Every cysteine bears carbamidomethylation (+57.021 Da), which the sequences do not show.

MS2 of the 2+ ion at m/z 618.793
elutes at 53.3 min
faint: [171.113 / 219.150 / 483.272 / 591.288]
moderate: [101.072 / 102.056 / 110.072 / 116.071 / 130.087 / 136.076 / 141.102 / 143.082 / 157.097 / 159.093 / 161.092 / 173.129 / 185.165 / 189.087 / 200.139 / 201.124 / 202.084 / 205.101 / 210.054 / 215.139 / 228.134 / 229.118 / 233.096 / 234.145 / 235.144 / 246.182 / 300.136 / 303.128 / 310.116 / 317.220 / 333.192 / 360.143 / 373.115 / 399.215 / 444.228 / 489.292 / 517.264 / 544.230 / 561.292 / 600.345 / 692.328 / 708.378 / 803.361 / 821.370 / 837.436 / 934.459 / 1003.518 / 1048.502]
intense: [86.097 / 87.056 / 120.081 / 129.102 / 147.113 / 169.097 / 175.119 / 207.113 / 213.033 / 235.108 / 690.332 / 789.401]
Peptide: TSNIETEEWK [99%]
Chemical formula: C53H81N13O21; Calculated mass: 1235.5670 Da; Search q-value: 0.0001; Precursor neutral mass: 1235.571 Da; Residues the ladder does not order: T1-S2
Peak identities: 86.097 Imm-L/I, 87.056 Imm-N, 102.056 Imm-E, 129.102 y1-H2O, 130.087 y1-NH3, 147.113 y1, 159.093 Imm-W, 161.092 a2, 189.087 b2, 303.128 b3, 333.192 y2, 360.143 int ETE, 444.228 y3-H2O, 591.288 y4, 692.328 y5, 803.361 y6-H2O, 821.370 y6, 934.459 y7, 1048.502 y8

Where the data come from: Organisms in this study: Caenorhabditis elegans and Homo sapiens. The proteins underwent trypsin digestion. Instrument: Q Exactive HF, HCD.